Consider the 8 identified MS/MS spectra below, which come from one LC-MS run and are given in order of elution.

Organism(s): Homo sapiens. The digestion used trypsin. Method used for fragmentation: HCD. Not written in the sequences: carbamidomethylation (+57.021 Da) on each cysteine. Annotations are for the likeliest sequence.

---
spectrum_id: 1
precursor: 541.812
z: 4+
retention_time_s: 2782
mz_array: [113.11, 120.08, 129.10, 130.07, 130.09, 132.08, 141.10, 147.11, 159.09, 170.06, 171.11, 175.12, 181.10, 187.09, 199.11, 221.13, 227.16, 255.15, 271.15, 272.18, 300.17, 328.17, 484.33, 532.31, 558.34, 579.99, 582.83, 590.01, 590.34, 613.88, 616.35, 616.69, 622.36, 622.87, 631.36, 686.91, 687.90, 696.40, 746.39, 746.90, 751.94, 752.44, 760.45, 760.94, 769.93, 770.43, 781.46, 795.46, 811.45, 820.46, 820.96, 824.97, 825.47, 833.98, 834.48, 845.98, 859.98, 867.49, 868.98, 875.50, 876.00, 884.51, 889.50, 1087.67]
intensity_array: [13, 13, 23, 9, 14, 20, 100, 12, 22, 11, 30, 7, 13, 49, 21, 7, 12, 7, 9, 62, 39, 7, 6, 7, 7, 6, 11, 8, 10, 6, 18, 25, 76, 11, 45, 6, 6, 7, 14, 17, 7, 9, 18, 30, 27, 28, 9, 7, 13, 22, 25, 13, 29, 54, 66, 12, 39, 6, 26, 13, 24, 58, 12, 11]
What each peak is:
| m/z | ion |
|---|---|
| 147.11 | y1 +K |
| 622.36 | y5 |
| 1087.67 | y9 |
| 686.91 | y11++ +ER |
| 760.45 | y12++ +F |
| 833.98 | y13++ +F |
| 884.51 | y14++ +T |
| 590.01 | y14+++ |
| 300.17 | b2 +LW |
| 129.10 | y1-H2O |
| 130.09 | y1-NH3 |
| 613.88 | y10-NH3++ |
| 751.94 | y12-NH3++ |
| 824.97 | y13-H2O++ |
| 825.47 | y13-NH3++ |
| 875.50 | y14-H2O++ |
| 876.00 | y14-NH3++ |
| 272.18 | a2 |
| 120.08 | imm. F |
| 159.09 | imm. W |
| 590.34 | y14+++ M+1 |
| 752.44 | y12-NH3++ M+1 |
| 834.48 | y13++ M+1 |
Plausible peptides:
  LWPTFFERPLVRKAFEK | 0.98
PTMs: none | Intensity explained: 44% | From protein: Aldo-keto reductase family 1 member B10 (AKR1B10, O60218) | Order taken from the database: L1-W2, E7-R8, P9-R12, K13-E16

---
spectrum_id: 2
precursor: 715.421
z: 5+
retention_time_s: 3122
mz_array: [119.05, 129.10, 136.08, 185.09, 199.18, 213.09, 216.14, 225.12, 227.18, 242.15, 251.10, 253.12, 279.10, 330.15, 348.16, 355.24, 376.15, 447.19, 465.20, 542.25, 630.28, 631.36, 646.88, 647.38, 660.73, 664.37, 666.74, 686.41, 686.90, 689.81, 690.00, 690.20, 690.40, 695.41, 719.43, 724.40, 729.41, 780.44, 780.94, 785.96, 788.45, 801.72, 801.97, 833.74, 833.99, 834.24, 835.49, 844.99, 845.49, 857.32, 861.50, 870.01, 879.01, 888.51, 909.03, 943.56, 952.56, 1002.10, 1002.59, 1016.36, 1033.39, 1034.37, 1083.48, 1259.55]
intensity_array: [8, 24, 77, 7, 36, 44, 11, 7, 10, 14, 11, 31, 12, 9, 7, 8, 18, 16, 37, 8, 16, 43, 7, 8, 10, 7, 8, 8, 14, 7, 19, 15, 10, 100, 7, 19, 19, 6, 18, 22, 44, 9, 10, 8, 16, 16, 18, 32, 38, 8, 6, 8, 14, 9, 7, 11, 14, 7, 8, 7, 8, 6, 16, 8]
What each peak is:
| m/z | ion |
|---|---|
| 646.88 | y10++ |
| 695.41 | y11++ +P |
| 788.45 | y12++ +W |
| 844.99 | y13++ +L |
| 909.03 | y14++ +K |
| 952.56 | y15++ +S |
| 1002.10 | y16++ +V |
| 242.15 | b2 +IQ |
| 729.41 | b12++ |
| 785.96 | b13++ +I |
| 835.49 | b14++ +V |
| 879.01 | b15++ +S |
| 666.74 | b17+++ +KL |
| 129.10 | y1-H2O |
| 686.41 | y11-H2O++ |
| 686.90 | y11-NH3++ |
| 943.56 | y15-H2O++ |
| 225.12 | b2-NH3 |
| 647.38 | y10++ M+1 |
| 845.49 | y13++ M+1 |
Plausible peptides:
  IQEKAVKREDLFIVSKLWPTFFERPLVRK | 0.90
PTMs: none | Intensity explained: 38% | From protein: Aldo-keto reductase family 1 member B10 (AKR1B10, O60218) | Order taken from the database: I1-Q2, E3-F12, T20-K29

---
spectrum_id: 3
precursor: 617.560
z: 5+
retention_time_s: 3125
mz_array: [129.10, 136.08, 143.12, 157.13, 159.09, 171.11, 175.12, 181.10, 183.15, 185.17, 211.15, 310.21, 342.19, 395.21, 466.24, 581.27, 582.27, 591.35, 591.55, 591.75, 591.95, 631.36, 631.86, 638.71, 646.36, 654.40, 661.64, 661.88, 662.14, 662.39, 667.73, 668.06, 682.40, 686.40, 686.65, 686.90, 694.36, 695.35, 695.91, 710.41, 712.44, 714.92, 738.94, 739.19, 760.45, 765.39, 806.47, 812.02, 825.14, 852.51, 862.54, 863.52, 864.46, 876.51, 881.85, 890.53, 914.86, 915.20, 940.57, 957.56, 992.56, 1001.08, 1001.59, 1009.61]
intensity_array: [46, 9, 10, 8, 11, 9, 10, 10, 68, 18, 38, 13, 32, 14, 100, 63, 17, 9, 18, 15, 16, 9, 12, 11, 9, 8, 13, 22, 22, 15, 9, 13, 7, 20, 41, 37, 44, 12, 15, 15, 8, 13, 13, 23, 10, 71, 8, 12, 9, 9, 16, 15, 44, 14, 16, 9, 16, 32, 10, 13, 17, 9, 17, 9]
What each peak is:
| m/z | ion |
|---|---|
| 175.12 | y1 +R |
| 395.21 | y3 +GY |
| 466.24 | y4 +A |
| 581.27 | y5 +D |
| 694.36 | y6 +I |
| 765.39 | y7 +A |
| 864.46 | y8 +V |
| 992.56 | y9 +K |
| 646.36 | y12++ +EAV |
| 710.41 | y13++ +K |
| 852.51 | y16++ +GKV |
| 957.56 | y18++ +PL |
| 638.71 | y18+++ |
| 1001.08 | y19++ +S |
| 667.73 | y19+++ |
| 825.14 | y23+++ |
| 881.85 | y25+++ +GL |
| 914.86 | y26+++ +V |
| 591.35 | y28^5 +PI |
| 342.19 | b3 +MPI |
| 143.12 | internal GL-CO |
| 171.11 | internal GL |
| 183.15 | internal PI-CO |
| 211.15 | internal PI |
| 310.21 | internal PIV |
| 136.08 | imm. Y |
| 159.09 | imm. W |
| 591.55 | y28^5 M+1 |
| 591.75 | y28^5 M+2 |
| 591.95 | y28^5 M+3 |
| 668.06 | y19+++ M+1 |
| 915.20 | y26+++ M+1 |
| 1001.59 | y19++ M+1 |
Plausible peptides:
  MPIVGLGTWKSPLGKVKEAVKVAIDAGYR | 0.99
PTMs: none | Intensity explained: 62% | From protein: Aldo-keto reductase family 1 member B10 (AKR1B10, O60218) | Order taken from the database: P2-I3, G5-L6, G7-K10, P12-L13, G14-V16, E18-V20, G27-Y28

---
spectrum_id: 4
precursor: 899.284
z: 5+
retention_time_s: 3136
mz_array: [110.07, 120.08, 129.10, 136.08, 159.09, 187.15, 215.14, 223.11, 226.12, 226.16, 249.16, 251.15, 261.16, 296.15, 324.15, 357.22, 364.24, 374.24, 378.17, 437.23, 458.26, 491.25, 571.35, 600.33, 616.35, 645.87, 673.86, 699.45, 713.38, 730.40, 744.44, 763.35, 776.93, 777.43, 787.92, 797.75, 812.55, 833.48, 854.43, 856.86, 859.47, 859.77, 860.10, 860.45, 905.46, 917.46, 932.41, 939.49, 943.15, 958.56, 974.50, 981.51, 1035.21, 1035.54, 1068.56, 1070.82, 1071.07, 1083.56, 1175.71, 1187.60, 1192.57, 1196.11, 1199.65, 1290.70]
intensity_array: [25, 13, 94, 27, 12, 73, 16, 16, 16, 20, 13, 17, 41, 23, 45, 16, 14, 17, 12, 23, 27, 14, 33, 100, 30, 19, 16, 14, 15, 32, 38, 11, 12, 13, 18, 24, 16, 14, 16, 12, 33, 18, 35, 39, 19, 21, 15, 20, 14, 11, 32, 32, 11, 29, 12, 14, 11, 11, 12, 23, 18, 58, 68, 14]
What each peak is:
| m/z | ion |
|---|---|
| 261.16 | y3 +GGK |
| 374.24 | y4 +I |
| 616.35 | y7 +GNA |
| 744.44 | y8 +K |
| 859.47 | y9 +D |
| 974.50 | y10 +D |
| 1199.65 | y12 +PK |
| 600.33 | y12++ |
| 673.86 | y13++ +F |
| 730.40 | y14++ +L |
| 787.92 | y15++ +D |
| 917.46 | y18++ +SGD |
| 981.51 | y19++ +K |
| 1083.56 | y21++ +GF |
| 1196.11 | y23++ +PQ |
| 797.75 | y23+++ |
| 859.77 | y24+++ +W |
| 905.46 | y25+++ +H |
| 943.15 | y26+++ +I |
| 1035.21 | y28+++ +YL |
| 215.14 | b2 +TL |
| 458.26 | b4 +KD |
| 571.35 | b5 +L |
| 699.45 | b6 +K |
| 1175.71 | b10 |
| 645.87 | b11++ +D |
| 833.48 | b14++ +VYL |
| 958.56 | b16++ +IH |
| 129.10 | y1-H2O |
| 357.22 | y4-NH3 |
| 1187.60 | y23-NH3++ |
| 187.15 | a2 |
| 226.12 | internal PQ |
| 226.16 | internal PK |
| 251.15 | internal IH |
| 296.15 | internal HW-CO |
| 324.15 | internal HW |
| 364.24 | internal LIH |
| 378.17 | internal DVY |
| 437.23 | internal IHW |
| 491.25 | internal YLDV |
| 110.07 | imm. H |
| 120.08 | imm. F |
| 136.08 | imm. Y |
| 159.09 | imm. W |
| 860.10 | y24+++ M+1 |
Plausible peptides:
  TLKDLKLSYLDVYLIHWPQGFKSGDDLFPKDDKGNAIGGK | 0.99
PTMs: none | Intensity explained: 81% | From protein: Aldo-keto reductase family 1 member B10 (AKR1B10, O60218) | Order taken from the database: T1-L2, K3-D4, L7-L10, Y13-L14, P18-Q19, G20-F21, S23-D25, P29-K30, G34-A36, G38-K40

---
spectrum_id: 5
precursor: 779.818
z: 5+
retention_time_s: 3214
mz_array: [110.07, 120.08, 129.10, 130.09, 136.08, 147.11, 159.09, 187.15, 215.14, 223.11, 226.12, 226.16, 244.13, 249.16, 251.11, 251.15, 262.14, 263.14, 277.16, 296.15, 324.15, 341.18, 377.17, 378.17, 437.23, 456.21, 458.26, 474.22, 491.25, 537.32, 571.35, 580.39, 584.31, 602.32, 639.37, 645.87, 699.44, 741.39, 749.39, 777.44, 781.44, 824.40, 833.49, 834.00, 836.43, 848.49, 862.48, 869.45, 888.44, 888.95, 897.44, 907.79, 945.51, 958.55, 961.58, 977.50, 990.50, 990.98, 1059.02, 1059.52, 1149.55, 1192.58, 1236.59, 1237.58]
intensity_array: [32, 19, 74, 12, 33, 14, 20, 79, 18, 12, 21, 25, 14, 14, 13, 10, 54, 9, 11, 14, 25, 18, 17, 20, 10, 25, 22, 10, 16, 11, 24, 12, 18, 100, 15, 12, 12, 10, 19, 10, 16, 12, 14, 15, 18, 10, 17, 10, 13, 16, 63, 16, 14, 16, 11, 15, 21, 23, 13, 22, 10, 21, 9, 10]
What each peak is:
| m/z | ion |
|---|---|
| 147.11 | y1 +K |
| 262.14 | y2 +D |
| 377.17 | y3 +D |
| 602.32 | y5 +PK |
| 749.39 | y6 +F |
| 862.48 | y7 +L |
| 977.50 | y8 +D |
| 1149.55 | y10 +GD |
| 1236.59 | y11 +S |
| 897.44 | y16++ |
| 990.50 | y17++ +W |
| 1059.02 | y18++ +H |
| 215.14 | b2 +TL |
| 458.26 | b4 +KD |
| 571.35 | b5 +L |
| 699.44 | b6 +K |
| 645.87 | b11++ |
| 833.49 | b14++ +VYL |
| 958.55 | b16++ +IH |
| 639.37 | b16+++ |
| 129.10 | y1-H2O |
| 130.09 | y1-NH3 |
| 244.13 | y2-H2O |
| 584.31 | y5-H2O |
| 888.44 | y16-H2O++ |
| 187.15 | a2 |
| 223.11 | internal SY-CO |
| 226.12 | internal PQ |
| 226.16 | internal PK |
| 249.16 | internal YL-CO |
| 251.11 | internal SY |
| 251.15 | internal IH |
| 263.14 | internal VY |
| 277.16 | internal YL |
| 296.15 | internal HW-CO |
| 324.15 | internal HW |
| 341.18 | internal PKD |
| 378.17 | internal DVY |
| 437.23 | internal IHW |
| 456.21 | internal PKDD |
| 491.25 | internal YLDV |
| 110.07 | imm. H |
| 120.08 | imm. F |
| 136.08 | imm. Y |
| 159.09 | imm. W |
| 834.00 | b14++ M+1 |
| 888.95 | y16-H2O++ M+1 |
| 1059.52 | y18++ M+1 |
| 1237.58 | y11 M+1 |
Plausible peptides:
  TLKDLKLSYLDVYLIHWPQGFKSGDDLFPKDDK | 0.99
PTMs: none | Intensity explained: 84% | From protein: Aldo-keto reductase family 1 member B10 (AKR1B10, O60218) | Order taken from the database: T1-L2, K3-D4, L7-D11, V12-L14, P18-K22, G24-D25, P29-K30

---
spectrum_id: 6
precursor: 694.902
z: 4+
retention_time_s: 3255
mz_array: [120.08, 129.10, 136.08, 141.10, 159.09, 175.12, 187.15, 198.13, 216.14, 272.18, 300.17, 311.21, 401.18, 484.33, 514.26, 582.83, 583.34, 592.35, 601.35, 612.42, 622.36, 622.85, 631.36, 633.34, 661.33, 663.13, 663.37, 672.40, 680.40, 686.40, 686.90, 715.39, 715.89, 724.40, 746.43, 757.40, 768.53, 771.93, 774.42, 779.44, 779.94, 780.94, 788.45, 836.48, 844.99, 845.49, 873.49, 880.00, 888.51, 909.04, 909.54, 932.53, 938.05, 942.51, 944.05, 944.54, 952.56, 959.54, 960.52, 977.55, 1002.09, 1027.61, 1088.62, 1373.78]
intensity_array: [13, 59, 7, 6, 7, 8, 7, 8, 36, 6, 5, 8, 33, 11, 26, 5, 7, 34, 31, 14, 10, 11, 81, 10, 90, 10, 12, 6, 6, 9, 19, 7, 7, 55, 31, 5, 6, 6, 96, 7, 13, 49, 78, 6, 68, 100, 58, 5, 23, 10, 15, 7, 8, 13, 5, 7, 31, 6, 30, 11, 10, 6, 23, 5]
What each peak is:
| m/z | ion |
|---|---|
| 612.42 | y5 |
| 768.53 | y6 +R |
| 788.45 | y12++ |
| 844.99 | y13++ +L |
| 909.04 | y14++ +K |
| 952.56 | y15++ +S |
| 1002.09 | y16++ +V |
| 401.18 | b3 +RED |
| 514.26 | b4 +L |
| 661.33 | b5 +F |
| 774.42 | b6 +I |
| 873.49 | b7 +V |
| 960.52 | b8 +S |
| 1088.62 | b9 +K |
| 601.35 | b10++ +L |
| 129.10 | y1-H2O |
| 1027.61 | y8-NH3 |
| 686.40 | y11-H2O++ |
| 686.90 | y11-NH3++ |
| 779.44 | y12-H2O++ |
| 779.94 | y12-NH3++ |
| 836.48 | y13-NH3++ |
| 944.05 | y15-NH3++ |
| 942.51 | b8-H2O |
| 592.35 | b10-H2O++ |
| 633.34 | a5 |
| 746.43 | a6 |
| 845.49 | a7 |
| 932.53 | a8 |
| 198.13 | internal SK-H2O |
| 216.14 | internal SK |
| 272.18 | internal LW-CO |
| 300.17 | internal LW |
| 120.08 | imm. F |
| 159.09 | imm. W |
| 909.54 | y14++ M+1 |
Plausible peptides:
  REDLFIVSKLWPTFFERPLVRK | 0.90
PTMs: none | Intensity explained: 72% | From protein: Aldo-keto reductase family 1 member B10 (AKR1B10, O60218) | Order taken from the database: R1-D3, W11-E16, P18-K22

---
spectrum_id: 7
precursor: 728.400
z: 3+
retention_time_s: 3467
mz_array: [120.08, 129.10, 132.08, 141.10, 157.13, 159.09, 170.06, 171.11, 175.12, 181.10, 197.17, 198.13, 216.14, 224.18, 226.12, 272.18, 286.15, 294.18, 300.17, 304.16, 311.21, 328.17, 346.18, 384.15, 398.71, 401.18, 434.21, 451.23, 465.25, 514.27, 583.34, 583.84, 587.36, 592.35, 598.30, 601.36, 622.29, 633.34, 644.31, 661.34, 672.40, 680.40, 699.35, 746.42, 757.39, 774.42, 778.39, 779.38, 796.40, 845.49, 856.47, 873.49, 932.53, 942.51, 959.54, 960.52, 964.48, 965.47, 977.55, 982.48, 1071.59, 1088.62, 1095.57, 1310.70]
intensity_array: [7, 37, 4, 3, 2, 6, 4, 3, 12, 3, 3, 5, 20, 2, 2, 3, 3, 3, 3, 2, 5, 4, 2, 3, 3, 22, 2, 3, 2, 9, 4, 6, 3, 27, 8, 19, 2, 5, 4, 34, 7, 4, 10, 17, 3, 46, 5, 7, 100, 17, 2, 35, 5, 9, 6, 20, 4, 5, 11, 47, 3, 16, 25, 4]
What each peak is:
| m/z | ion |
|---|---|
| 175.12 | y1 +R |
| 304.16 | y2 +E |
| 451.23 | y3 +F |
| 226.12 | y3++ |
| 598.30 | y4 +F |
| 699.35 | y5 +T |
| 796.40 | y6 +P |
| 398.71 | y6++ |
| 982.48 | y7 +W |
| 1095.57 | y8 +L |
| 1310.70 | y10 +SK |
| 286.15 | b2 +RE |
| 401.18 | b3 +D |
| 514.27 | b4 +L |
| 661.34 | b5 +F |
| 774.42 | b6 +I |
| 873.49 | b7 +V |
| 960.52 | b8 +S |
| 1088.62 | b9 +K |
| 601.36 | b10++ +L |
| 434.21 | y3-NH3 |
| 778.39 | y6-H2O |
| 779.38 | y6-NH3 |
| 964.48 | y7-H2O |
| 965.47 | y7-NH3 |
| 384.15 | b3-NH3 |
| 644.31 | b5-NH3 |
| 757.39 | b6-NH3 |
| 856.47 | b7-NH3 |
| 942.51 | b8-H2O |
| 1071.59 | b9-NH3 |
| 592.35 | b10-H2O++ |
| 633.34 | a5 |
| 746.42 | a6 |
| 845.49 | a7 |
| 932.53 | a8 |
| 198.13 | internal SK-H2O |
| 216.14 | internal SK |
| 272.18 | internal LW-CO |
| 300.17 | internal LW |
| 328.17 | internal PTF-H2O |
| 346.18 | internal PTF |
| 622.29 | internal PTFFE |
| 120.08 | imm. F |
| 159.09 | imm. W |
Plausible peptides:
  REDLFIVSKLWPTFFER | 0.99
PTMs: none | Intensity explained: 84% | From protein: Aldo-keto reductase family 1 member B10 (AKR1B10, O60218) | Order taken from the database: R1-E2

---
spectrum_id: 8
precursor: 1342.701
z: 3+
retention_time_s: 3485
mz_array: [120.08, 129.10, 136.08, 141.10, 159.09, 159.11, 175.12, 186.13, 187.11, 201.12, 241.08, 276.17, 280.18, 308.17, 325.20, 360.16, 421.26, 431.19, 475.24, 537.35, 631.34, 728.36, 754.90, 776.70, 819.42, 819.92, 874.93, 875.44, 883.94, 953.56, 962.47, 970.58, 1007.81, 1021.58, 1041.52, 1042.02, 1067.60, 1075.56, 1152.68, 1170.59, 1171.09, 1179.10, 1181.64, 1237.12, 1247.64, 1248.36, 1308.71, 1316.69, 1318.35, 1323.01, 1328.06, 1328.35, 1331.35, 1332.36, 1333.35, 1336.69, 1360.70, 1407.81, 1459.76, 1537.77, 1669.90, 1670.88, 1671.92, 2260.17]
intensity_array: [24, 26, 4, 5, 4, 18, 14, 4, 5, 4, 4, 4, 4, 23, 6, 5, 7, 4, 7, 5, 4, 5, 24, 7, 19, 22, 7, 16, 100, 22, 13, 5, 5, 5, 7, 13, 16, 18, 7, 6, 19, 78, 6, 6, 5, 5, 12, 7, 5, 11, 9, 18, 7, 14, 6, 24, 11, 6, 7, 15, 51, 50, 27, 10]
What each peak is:
| m/z | ion |
|---|---|
| 175.12 | y1 +R |
| 475.24 | y3 +NW |
| 631.34 | y4 +R |
| 754.90 | y12++ |
| 819.42 | y13++ +E |
| 883.94 | y14++ +E |
| 1041.52 | y17++ +LSD |
| 1179.10 | y19++ +FK |
| 187.11 | b2 +SV |
| 953.56 | b9 |
| 1067.60 | b10 +N |
| 1407.81 | b13 +IQV |
| 1669.90 | b15 +FD |
| 1360.70 | b24++ |
| 728.36 | y5-NH3 |
| 875.44 | y6-NH3 |
| 962.47 | y7-NH3 |
| 1075.56 | y8-NH3 |
| 874.93 | y14-H2O++ |
| 1170.59 | y19-NH3++ |
| 159.11 | a2 |
| 1336.69 | prec-H2O+++ |
| 201.12 | internal VT |
| 276.17 | internal FK |
| 325.20 | internal PAR |
| 537.35 | internal PARIV |
| 120.08 | imm. F |
| 159.09 | imm. W |
| 819.92 | y13++ M+1 |
| 1042.02 | y17++ M+1 |
Plausible peptides:
  SVTPARIVENIQVFDFKLSDEEMATILSFNRNWR | 0.90
PTMs: none | Intensity explained: 61% | From protein: Aldo-keto reductase family 1 member B10 (AKR1B10, O60218) | Order taken from the database: S1-V2, T3-E9, I11-V13, F14-D15, F16-K17, L18-D20, M23-A24, T25-N30, N32-W33